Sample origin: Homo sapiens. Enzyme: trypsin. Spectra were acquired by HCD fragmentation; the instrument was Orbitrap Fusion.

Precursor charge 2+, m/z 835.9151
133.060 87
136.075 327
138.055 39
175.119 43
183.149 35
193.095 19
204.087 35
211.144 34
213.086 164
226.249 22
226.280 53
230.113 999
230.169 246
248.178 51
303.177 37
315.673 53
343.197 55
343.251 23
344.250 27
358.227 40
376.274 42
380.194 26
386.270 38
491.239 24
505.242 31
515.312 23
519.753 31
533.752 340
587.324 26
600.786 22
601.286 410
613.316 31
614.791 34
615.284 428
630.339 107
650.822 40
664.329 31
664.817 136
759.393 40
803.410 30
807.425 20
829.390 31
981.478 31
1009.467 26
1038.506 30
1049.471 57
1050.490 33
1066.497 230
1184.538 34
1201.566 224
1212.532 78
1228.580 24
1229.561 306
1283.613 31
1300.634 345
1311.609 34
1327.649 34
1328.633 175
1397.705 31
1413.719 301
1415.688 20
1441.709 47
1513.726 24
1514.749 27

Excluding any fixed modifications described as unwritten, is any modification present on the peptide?
Yes, it has a TMT 6/10/11-plex tag on the N-terminus.

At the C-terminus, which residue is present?
Asparagine, N.

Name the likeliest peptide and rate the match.
(tmt)-REDESYGYVLPN
Probability correct: 99%

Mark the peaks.
133.060 is y1, 230.113 is y2, 343.197 is y3, 386.270 is b1, 515.312 is b2, 630.339 is b3, 1009.467 is b6, 505.242 is b6++, 1066.497 is b7, 533.752 is b7++, 1229.561 is b8, 615.284 is b8++, 1328.633 is b9, 664.817 is b9++, 1441.709 is b10, 213.086 is y2-NH3, 613.316 is b3-NH3, 829.390 is b5-NH3, 1049.471 is b7-NH3, 1212.532 is b8-NH3, 1311.609 is b9-NH3, 981.478 is a6, 1038.506 is a7, 1201.566 is a8, 1300.634 is a9, 1413.719 is a10, 183.149 is internal LP-CO, 211.144 is internal LP, 136.075 is immonium Y, 230.169 is whole tag

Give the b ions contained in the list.
b1, b2, b3, b6, b7, b8, b9 and b10.

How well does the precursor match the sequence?
Calculated m/z: 835.9148; error: +0.4 ppm.

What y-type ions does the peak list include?
y1, y2 and y3.

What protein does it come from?
Exosome complex component 10 (EXOSC10, Q01780), residues 523 to 534.